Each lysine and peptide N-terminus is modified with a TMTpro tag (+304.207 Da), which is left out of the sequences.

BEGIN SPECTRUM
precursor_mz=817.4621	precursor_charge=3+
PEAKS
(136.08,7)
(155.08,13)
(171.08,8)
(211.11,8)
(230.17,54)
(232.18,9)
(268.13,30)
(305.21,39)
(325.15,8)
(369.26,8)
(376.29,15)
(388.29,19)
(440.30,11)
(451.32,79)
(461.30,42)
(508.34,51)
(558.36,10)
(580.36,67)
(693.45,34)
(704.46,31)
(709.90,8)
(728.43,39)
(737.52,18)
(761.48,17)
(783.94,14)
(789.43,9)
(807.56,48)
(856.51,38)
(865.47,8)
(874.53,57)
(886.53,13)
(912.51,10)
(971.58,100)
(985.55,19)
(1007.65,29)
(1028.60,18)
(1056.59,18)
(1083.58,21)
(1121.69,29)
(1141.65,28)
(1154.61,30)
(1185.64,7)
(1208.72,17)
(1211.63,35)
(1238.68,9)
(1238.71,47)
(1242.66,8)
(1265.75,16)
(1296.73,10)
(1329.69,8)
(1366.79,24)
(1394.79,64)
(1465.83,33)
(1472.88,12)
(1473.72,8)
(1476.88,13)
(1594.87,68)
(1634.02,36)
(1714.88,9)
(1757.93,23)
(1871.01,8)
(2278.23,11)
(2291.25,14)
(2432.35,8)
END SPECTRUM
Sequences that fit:
#1 KAAQNSGEAEYIEK | 99%
Molecular formula: C89[13C]21H179N21[15N]6O34
Calculated mass: 2449.3634 Da
Matched intensity: 43%
Cleavages seen: 12 of 13
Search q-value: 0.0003
Residues whose order the peaks leave open: none
Explained peaks:
* 451.32 = y1
* 580.36 = y2
* 693.45 = y3
* 856.51 = y4
* 985.55 = y5
* 1056.59 = y6
* 1185.64 = y7
* 1242.66 = y8
* 1329.69 = y9
* 737.52 = b1
* 369.26 = b1++
* 440.30 = b3++
* 1007.65 = b4
* 1121.69 = b5
* 1208.72 = b6
* 1265.75 = b7
* 1394.79 = b8
* 1465.83 = b9
* 1594.87 = b10
* 1757.93 = b11
* 1871.01 = b12
* 789.43 = b10-NH3++
* 1366.79 = a8
* 136.08 = Imm-Y
* 305.21 = cleaved tag

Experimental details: Source organism: Mus musculus. The digest was prepared with trypsin. These spectra were measured on Orbitrap Fusion Lumos.